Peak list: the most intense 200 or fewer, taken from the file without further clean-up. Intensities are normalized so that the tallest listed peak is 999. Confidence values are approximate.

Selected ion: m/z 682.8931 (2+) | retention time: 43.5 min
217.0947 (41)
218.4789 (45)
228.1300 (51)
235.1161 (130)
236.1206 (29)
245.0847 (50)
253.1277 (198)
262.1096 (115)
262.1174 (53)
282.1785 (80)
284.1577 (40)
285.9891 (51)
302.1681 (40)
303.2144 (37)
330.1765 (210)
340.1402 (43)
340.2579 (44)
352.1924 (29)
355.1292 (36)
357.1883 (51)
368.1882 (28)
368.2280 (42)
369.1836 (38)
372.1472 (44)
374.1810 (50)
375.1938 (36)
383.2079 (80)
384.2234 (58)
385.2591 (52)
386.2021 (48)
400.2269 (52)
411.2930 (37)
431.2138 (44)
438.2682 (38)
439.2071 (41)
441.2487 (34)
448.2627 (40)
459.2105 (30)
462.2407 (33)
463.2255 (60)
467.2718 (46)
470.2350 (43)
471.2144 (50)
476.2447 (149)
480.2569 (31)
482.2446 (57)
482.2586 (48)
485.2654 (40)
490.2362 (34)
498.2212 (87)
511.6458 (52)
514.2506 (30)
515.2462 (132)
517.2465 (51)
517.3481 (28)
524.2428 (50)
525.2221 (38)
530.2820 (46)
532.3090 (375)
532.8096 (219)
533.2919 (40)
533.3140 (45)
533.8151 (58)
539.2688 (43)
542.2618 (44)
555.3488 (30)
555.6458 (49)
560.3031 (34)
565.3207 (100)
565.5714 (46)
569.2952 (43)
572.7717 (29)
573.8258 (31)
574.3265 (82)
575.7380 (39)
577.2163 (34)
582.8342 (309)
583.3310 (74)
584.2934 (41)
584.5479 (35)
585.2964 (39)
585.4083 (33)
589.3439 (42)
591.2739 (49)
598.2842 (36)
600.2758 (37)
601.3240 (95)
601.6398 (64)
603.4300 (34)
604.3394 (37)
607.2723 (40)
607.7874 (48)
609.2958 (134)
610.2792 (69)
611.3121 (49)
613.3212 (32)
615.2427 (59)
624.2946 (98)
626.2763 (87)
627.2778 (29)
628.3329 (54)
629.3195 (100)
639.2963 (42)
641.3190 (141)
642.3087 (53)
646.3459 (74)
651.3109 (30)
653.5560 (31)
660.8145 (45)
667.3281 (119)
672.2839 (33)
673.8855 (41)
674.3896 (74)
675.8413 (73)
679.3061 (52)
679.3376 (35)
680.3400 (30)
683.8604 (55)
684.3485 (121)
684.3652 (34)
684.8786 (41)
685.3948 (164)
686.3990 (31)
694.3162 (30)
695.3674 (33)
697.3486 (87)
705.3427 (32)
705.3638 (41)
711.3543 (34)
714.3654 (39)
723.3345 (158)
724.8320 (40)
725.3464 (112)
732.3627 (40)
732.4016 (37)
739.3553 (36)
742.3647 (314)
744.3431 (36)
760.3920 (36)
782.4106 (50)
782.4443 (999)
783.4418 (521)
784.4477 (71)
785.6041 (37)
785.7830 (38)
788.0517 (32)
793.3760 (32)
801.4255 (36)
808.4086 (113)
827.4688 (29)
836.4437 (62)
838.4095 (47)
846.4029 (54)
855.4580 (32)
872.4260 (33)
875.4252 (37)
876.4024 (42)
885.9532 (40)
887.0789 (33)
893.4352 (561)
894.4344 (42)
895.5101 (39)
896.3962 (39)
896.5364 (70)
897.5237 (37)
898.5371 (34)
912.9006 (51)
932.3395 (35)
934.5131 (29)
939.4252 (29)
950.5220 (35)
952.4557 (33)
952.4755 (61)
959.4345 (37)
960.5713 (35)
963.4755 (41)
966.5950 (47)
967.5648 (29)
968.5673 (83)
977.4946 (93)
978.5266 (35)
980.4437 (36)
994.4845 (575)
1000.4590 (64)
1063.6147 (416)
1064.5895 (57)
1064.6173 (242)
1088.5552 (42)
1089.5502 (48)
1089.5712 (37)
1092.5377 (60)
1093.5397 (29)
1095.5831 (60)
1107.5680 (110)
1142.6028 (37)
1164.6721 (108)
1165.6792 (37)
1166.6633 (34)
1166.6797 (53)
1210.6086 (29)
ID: TVTPALPSNVLPR
Assignment confidence: very likely
Other possibilities: nothing close
Mods: none | Chemical formula: C61H105N17O18 | Theoretical neutral mass: 1363.7823 Da | Error: -7.8 ppm | Matched intensity: 30% | Cleavages seen: 6 of 12 | Residues whose order the peaks leave open: T1-V2, P4-A5, S8-V10, L11-R13
Marked peaks: 282.1785 internal PAL, 284.1577 b3-H2O, 302.1681 b3, 368.2280 y3-NH3, 383.2079 y7-NH3^2+, 385.2591 y3, 448.2627 y8^2+, 532.3090 y10^2+, 532.8096 y10^2+ M+1, 533.3140 y10^2+ M+2, 533.8151 y10^2+ M+3, 565.3207 b6-H2O, 573.8258 y11-H2O^2+, 574.3265 y11-NH3^2+, 582.8342 y11^2+, 583.3310 y11^2+ M+1, 673.8855 precursor-H2O^2+, 674.3896 precursor-NH3^2+, 685.3948 y6, 686.3990 y6 M+1, 782.4443 y7, 783.4418 y7 M+1, 784.4477 y7 M+2, 895.5101 y8, 1063.6147 y10, 1064.6173 y10 M+1, 1164.6721 y11, 1165.6792 y11 M+1, 1166.6797 y11 M+2

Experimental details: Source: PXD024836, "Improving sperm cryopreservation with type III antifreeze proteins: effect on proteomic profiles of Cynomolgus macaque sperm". Sample conditions: organism: Macaca fascicularis; material: sperm. Digestion was done with trypsin. Mass spectrometer: timsTOF Pro.